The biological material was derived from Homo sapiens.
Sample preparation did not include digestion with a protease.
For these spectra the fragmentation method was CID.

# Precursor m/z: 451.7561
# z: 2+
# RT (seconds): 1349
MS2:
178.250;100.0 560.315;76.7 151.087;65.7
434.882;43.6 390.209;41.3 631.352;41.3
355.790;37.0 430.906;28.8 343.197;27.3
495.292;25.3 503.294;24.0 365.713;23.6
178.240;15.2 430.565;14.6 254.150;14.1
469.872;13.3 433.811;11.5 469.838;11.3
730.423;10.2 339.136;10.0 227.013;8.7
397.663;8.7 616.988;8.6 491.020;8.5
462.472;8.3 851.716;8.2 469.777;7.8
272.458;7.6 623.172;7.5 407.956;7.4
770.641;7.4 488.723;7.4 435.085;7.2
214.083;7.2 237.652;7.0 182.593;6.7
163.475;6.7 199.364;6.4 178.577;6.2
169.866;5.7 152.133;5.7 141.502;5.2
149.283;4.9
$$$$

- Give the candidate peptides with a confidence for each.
  - ATVAGISQR	almost certain, 99%

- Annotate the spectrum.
  254.150 b3-H2O; 343.197 b4; 365.713 y7²⁺; 390.209 y3; 495.292 b6-H2O; 503.294 y4; 560.315 y5; 631.352 y6; 730.423 y7

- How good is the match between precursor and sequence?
  Expected m/z 451.7563; deviation -0.5 ppm.

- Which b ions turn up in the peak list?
  b4.

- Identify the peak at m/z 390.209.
  m/z 390.209 is assigned as y3, that is, the last 3 residues (SQR), charge 1+.